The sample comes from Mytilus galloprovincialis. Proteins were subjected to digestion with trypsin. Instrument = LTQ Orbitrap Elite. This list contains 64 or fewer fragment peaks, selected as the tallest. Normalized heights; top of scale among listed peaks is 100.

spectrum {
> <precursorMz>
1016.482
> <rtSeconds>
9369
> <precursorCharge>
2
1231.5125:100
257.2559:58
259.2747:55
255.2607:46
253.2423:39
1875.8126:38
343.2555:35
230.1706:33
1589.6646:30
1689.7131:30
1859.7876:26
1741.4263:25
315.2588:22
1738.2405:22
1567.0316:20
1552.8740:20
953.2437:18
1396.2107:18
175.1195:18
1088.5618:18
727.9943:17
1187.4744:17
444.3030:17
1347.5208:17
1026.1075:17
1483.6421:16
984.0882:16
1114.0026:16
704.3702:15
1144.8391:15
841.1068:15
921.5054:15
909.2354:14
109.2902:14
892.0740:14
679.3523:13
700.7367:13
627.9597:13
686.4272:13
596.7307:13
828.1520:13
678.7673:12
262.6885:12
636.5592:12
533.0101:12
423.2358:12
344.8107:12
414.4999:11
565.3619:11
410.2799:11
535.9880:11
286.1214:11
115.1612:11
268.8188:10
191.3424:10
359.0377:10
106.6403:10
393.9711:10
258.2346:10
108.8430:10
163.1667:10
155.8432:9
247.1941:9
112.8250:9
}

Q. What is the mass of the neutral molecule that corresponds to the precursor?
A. It is 2030.949 Da, since (m/z − 1.00728) × 2 gives that value.

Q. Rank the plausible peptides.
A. [TMT6plex]-LTLEDGTEMTC[Carbamidomethyl]EFTR, 0.99

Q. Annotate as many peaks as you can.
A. 175.12 y1; 230.17 intact tag; 315.26 a1; 343.26 b1; 423.24 y3; 444.30 b2; 686.43 b4; 1088.56 b8; 1231.51 y10; 1689.71 y14

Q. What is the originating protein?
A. Uncharacterized protein (MGAL_10B067292, A0A8B6BK61), residues 125 to 139.

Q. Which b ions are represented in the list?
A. b1, b2, b4 and b8.

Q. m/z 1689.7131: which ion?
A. m/z 1689.7131 is due to y14, that is, the last 14 residues (TLEDGTEMTCEFTR), charge 1+.

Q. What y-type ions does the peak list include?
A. y1, y3, y10 and y14.